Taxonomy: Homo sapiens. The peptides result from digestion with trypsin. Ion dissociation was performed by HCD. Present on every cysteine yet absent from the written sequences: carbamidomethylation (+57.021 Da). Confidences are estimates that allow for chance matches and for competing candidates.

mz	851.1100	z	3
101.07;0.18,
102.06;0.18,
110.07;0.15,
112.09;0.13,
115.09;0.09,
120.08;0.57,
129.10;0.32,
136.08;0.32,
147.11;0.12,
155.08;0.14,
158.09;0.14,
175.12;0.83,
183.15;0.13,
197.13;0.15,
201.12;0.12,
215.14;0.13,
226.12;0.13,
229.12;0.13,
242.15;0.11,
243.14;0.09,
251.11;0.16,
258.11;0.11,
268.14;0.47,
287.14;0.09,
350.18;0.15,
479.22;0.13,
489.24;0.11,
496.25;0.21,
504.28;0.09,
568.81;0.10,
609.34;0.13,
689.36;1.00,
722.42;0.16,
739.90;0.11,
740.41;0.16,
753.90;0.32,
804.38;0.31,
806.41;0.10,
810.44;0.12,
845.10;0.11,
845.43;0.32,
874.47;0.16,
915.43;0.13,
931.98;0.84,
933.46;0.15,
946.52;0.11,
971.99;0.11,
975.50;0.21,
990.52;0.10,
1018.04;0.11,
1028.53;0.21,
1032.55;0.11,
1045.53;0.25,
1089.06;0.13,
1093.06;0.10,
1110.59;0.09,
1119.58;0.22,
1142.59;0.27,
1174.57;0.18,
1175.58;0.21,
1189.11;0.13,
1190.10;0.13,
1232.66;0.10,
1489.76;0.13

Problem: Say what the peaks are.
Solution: 101.07 Q immonium, 102.06 E immonium, 112.09 R-NH3 immonium, 158.09 y_1-NH3, 175.12 y_1, 201.12 int. SL, 215.14 int. EL-CO, 229.12 int. VE, 242.15 int. LQ, 243.14 int. EL, 251.11 b_2-NH3, 258.11 int. QE, 268.14 b_2, 287.14 y_2-NH3, 350.18 b_3-NH3, 479.22 b_4-NH3, 489.24 y_4, 496.25 b_4, 504.28 b_8++, 568.81 b_9++, 609.34 b_5, 689.36 y_6, 722.42 b_6, 753.90 b_12++, 804.38 y_7, 810.44 b_13++, 845.10 precursor-H2O+++, 845.43 precursor-NH3+++, 874.47 b_14++, 931.98 b_15++, 971.99 y_16++, 975.50 b_16++, 1028.53 y_17++, 1045.53 y_9, 1089.06 b_18++, 1093.06 y_18++, 1119.58 b_9-NH3, 1142.59 y_19++, 1174.57 y_10, 1189.11 b_20++, 1232.66 b_10-NH3, 1489.76 b_12-NH3

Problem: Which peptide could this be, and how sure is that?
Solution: [Gln->pyro-Glu]-QRVELLERELQELQDSLNAER 99%

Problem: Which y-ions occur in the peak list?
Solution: y1, y4, y6, y7, y9, y10, y16, y17, y18 and y19.

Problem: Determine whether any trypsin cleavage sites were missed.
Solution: After R2 and R8; 2 in total.

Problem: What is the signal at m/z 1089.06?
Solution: Identity of m/z 1089.06: b_18++ - the first 18 residues (QRVELLERELQELQDSLN), charge 2+.